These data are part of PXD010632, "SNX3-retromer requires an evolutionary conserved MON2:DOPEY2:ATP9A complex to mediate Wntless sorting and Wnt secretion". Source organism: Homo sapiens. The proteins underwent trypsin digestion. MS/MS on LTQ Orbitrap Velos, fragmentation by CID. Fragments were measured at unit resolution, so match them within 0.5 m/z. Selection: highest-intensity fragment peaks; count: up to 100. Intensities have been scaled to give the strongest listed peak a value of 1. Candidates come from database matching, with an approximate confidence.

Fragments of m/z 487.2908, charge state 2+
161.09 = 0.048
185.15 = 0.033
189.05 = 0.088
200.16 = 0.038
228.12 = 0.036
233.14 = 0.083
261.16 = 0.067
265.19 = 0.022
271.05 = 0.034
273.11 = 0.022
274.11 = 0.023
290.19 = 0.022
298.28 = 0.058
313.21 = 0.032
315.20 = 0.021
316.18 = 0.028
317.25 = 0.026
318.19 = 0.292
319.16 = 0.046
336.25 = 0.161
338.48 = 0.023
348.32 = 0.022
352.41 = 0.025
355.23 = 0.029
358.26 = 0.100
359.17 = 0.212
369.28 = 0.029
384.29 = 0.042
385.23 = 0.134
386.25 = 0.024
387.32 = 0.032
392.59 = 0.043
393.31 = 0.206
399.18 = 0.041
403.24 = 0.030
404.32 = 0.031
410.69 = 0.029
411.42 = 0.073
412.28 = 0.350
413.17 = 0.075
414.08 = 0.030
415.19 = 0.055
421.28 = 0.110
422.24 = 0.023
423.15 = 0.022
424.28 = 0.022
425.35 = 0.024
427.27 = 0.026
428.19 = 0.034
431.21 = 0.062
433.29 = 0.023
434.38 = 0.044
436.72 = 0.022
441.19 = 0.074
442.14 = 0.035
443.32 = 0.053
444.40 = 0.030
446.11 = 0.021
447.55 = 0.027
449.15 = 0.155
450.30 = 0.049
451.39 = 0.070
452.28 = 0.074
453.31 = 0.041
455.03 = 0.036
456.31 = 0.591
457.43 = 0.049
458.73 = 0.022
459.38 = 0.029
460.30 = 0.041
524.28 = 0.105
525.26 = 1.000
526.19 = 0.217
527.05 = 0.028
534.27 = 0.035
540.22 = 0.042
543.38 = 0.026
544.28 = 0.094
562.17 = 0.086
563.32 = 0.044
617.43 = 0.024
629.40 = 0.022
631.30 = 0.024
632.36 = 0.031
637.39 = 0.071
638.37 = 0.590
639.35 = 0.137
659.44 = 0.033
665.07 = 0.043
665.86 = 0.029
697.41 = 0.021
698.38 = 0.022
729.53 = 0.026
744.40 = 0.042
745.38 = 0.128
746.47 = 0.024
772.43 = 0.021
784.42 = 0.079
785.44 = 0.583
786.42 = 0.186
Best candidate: TSFLLNLR[+10.0083]
Reliability: 99%
Molecular formula: C38[13C]6H74N8[15N]4O12
Precursor mass error: +4.0 ppm
Organism: Homo sapiens
Measured neutral mass: 972.567 Da
Order taken from the database: T1-S2, N6-L7
Fragment annotation: 185.15 = y1 | 412.28 = y3 | 525.26 = y4 | 638.37 = y5 | 785.44 = y6 | 393.31 = y6²⁺ | 189.05 = b2 | 336.25 = b3 | 449.15 = b4 | 562.17 = b5 | 318.19 = b3-H2O | 431.21 = b4-H2O | 544.28 = b5-H2O | 772.43 = b7-NH3 | 161.09 = a2 | 413.17 = y3 iso1 | 450.30 = b4 iso1 | 526.19 = y4 iso1 | 639.35 = y5 iso1 | 786.42 = y6 iso1